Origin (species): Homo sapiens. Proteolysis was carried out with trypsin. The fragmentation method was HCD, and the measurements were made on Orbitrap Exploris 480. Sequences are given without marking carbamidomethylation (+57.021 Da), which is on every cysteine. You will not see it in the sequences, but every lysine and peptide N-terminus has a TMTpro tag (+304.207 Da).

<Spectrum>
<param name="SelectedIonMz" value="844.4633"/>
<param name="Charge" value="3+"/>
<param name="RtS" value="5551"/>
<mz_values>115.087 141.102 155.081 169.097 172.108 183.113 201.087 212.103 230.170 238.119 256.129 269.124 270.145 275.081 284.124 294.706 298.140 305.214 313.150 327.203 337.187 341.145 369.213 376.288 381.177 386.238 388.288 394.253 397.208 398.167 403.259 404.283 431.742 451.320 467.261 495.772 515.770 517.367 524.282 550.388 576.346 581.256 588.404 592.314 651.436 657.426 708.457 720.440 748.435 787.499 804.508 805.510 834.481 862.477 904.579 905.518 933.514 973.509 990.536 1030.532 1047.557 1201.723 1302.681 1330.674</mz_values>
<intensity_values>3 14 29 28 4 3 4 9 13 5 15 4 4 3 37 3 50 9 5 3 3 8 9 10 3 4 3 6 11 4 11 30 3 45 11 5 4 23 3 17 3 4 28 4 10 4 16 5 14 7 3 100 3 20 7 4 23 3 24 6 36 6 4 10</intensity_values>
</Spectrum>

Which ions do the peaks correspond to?
451.320 is y1, 550.388 is y2, 651.436 is y3, 708.457 is y4, 805.510 is y5, 403.259 is y5(2+), 904.579 is y6, 404.283 is b1, 517.367 is b2, 588.404 is b3, 748.435 is b4, 862.477 is b5, 933.514 is b6, 990.536 is b7, 1047.557 is b8, 1330.674 is b11, 787.499 is y5-H2O, 394.253 is y5-H2O(2+), 973.509 is b7-NH3, 1030.532 is b8-NH3, 376.288 is a1, 720.440 is a4, 834.481 is a5, 905.518 is a6, 1302.681 is a11, 141.102 is PA-CO internal, 155.081 is GP internal, 169.097 is PA internal, 201.087 is AE internal, 212.103 is GGP internal, 238.119 is PGT-H2O internal, 256.129 is PGT internal, 269.124 is GGPG internal, 275.081 is CN internal, 284.124 is PGE internal, 298.140 is EPA internal, 341.145 is GPGE internal, 381.177 is PGEP internal, 397.208 is PAEV internal, 581.256 is PGEPAE internal, 305.214 is cleaved tag

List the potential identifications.
VLACNAGGPGEPAEVPGTVK
Est. probability: 99%

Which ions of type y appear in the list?
y1, y2, y3, y4, y5 and y6.

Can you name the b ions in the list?
b1, b2, b3, b4, b5, b6, b7, b8 and b11.